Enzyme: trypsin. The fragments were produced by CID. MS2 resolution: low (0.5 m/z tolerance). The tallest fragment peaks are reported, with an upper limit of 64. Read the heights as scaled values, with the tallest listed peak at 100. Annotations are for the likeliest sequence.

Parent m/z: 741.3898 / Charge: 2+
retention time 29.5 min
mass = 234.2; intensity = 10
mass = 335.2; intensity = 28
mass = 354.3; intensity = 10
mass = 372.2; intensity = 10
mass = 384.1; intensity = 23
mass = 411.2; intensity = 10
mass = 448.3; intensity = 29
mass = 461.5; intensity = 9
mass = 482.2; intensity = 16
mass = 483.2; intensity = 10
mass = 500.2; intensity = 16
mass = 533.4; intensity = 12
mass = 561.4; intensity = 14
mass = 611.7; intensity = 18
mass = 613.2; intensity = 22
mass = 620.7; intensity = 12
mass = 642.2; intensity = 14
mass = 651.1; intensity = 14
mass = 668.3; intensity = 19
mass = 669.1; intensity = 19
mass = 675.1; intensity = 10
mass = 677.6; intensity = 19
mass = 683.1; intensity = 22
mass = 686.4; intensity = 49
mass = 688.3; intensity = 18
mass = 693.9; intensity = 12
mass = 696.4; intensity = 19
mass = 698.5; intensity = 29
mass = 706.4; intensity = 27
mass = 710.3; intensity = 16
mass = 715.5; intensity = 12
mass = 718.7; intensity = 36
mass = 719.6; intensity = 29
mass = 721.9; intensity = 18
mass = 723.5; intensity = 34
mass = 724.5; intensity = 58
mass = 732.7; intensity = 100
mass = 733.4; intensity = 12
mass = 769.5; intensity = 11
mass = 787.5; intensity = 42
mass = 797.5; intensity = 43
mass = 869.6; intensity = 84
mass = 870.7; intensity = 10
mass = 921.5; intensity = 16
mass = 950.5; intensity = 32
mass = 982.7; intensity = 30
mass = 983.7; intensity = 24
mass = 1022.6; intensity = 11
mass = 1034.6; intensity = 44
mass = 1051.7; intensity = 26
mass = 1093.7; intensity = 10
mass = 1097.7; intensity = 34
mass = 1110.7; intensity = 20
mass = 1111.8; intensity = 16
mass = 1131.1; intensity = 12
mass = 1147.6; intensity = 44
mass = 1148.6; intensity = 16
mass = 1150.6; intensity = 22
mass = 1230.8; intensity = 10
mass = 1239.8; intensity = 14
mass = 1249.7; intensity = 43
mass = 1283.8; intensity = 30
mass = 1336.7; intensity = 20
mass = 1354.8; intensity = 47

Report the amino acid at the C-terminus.
Residue: lysine (K).

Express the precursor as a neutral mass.
Using (m/z − 1.00728) × 2, the mass is 1480.765 Da.

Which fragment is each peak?
234.2 is y2 +SK, 335.2 is y3 +T, 448.3 is y4 +I, 561.4 is y5 +I, 698.5 is y6 +H, 869.6 is y8 +GN, 982.7 is y9 +L, 1110.7 is y10 +Q, 1239.8 is y11 +E, 620.7 is y11(2+), 677.6 is y12(2+) +N, 372.2 is b3 +(cam)-ANE, 500.2 is b4 +Q, 613.2 is b5 +L, 921.5 is b8 +GNH, 461.5 is b8(2+), 1034.6 is b9 +I, 1147.6 is b10 +I, 1093.7 is y10-NH3, 1336.7 is y12-NH3, 354.3 is b3-H2O, 482.2 is b4-H2O, 1230.8 is b11-H2O, 732.7 is parent-H2O(2+), 870.7 is y8 iso1, 1111.8 is y10 iso1, 1148.6 is b10 iso1

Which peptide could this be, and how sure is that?
(cam)-ANEQLGNHIITSK
Match confidence: 85%

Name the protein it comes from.
cysteine desulfurase (NWMN_1524, A0A0H3KD37), residues 84 to 96.

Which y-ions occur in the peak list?
y2, y3, y4, y5, y6, y8, y9, y10, y11 and y12.